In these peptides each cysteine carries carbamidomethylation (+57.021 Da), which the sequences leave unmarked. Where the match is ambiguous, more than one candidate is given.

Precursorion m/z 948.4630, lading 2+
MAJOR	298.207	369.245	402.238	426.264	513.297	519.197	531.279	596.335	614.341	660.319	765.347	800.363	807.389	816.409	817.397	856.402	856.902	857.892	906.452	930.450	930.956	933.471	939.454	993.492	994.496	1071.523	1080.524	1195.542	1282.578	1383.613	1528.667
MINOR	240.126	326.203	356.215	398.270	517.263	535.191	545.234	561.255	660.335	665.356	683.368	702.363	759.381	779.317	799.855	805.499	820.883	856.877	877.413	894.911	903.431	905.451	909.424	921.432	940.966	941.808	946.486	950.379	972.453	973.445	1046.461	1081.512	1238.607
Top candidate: AILAGSTSDSSVFEEVQR
Assignment confidence: firm, 99%
Could also be: nothing close
Modified residues: none
Error: -8.3 ppm
Neutral mass: 1894.911 Da
Order not shown by the fragments: A1-I2, V16-R18
Marked peaks: {"b3": 298.21, "b4": 369.25, "a5": 398.27, "y3": 402.24, "b5": 426.26, "b6": 513.30, "y4": 531.28, "b7-H2O": 596.34, "b7": 614.34, "y5": 660.34, "b8-H2O": 683.37, "y15^2+": 799.86, "y6": 807.39, "b9": 816.41, "y16^2+": 856.40, "y16^2+ isotope": 856.90, "b10": 903.43, "y7": 906.45, "p-H2O^2+": 939.45, "b11-H2O": 972.45, "y8": 993.49, "y8 isotope": 994.50, "b12-H2O": 1071.52, "y9": 1080.52, "y10": 1195.54, "y11": 1282.58, "y12": 1383.61}

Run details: Sample conditions: organism: Macaca fascicularis; material: sperm. Cleavage enzyme: trypsin. What were the spectra measured on? timsTOF Pro.